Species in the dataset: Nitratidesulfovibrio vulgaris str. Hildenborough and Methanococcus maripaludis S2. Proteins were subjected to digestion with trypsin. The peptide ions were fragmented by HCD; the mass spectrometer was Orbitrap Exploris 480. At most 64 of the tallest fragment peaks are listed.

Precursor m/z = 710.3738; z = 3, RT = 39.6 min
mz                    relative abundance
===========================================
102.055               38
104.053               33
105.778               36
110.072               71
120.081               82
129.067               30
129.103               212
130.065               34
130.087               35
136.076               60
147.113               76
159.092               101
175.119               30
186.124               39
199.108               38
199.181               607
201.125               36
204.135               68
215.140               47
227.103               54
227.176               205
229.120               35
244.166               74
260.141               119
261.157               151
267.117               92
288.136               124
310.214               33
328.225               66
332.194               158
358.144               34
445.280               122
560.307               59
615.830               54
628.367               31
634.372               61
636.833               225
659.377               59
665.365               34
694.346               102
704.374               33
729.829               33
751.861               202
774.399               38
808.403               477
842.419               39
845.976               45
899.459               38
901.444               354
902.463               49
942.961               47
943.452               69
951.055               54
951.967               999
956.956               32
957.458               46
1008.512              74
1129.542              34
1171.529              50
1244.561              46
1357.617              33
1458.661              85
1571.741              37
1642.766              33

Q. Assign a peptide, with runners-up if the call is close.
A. LITWLDDLRNDDVDIAGGK
ID confidence: high

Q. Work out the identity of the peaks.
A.
internal AG 129.067
y1-H2O 129.103
y1-NH3 130.087
y1 147.113
imm. W 159.092
y2-H2O 186.124
a2 199.181
internal LD-CO 201.125
y2 204.135
internal IT 215.140
b2 227.176
internal LD 229.120
internal TW-CO 260.141
y3 261.157
internal TW 288.136
b3-H2O 310.214
b3 328.225
y4 332.194
y5 445.280
y6 560.307
y12^2 636.833
y7 659.377
y13^2 694.346
precursor-H2O^3 704.374
y14^2 751.861
y8 774.399
y15^2 808.403
b15^2 899.459
y16^2 901.444
y17-H2O^2 942.961
y17-NH3^2 943.452
y17^2 951.967
y18^2 1008.512

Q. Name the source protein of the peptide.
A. Phosphoenolpyruvate synthase (ppsA, Q6LY97, Methanococcus maripaludis), residues 3 to 21.

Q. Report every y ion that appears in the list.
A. y1, y2, y3, y4, y5, y6, y7, y8, y12, y13, y14, y15, y16, y17 and y18.